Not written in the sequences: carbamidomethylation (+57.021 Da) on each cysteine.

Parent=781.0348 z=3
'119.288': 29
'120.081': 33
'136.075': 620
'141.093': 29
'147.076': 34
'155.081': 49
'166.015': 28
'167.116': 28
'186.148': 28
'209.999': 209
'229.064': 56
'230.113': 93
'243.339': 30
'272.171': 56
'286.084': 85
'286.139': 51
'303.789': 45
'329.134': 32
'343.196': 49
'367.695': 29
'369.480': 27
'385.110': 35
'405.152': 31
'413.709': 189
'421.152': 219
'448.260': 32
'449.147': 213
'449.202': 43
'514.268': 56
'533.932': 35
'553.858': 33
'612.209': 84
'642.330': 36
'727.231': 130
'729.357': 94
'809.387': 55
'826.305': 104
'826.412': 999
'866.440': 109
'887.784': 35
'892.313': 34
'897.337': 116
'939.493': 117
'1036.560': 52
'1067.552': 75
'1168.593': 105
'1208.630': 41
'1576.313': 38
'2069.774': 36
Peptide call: MN(-nh3)GYYDVAYITQIPSQAGNPR (prob. 0.70)
Measured neutral mass: 2340.083 Da
Peak annotations:
ion	m/z
Y immonium	136.08
b2	229.06
internal TQ	230.11
y2	272.17
b3	286.08
internal DVA	286.14
internal ITQ	343.20
y8^2	413.71
a4	421.15
b4	449.15
internal YDVA	449.20
y5	514.27
b5	612.21
y6	642.33
b6	727.23
y7	729.36
y8-NH3	809.39
b7	826.31
y8	826.41
b8	897.34
y9	939.49
y10	1067.55
y11	1168.59

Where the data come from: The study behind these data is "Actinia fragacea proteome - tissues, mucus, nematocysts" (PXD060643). The sample was obtained from Actinia fragacea. The sample: extract: SDT buffer protein extract, trypsin digest. The enzyme used for digestion was trypsin. MS2 spectra: HCD, acquired on Q Exactive HF.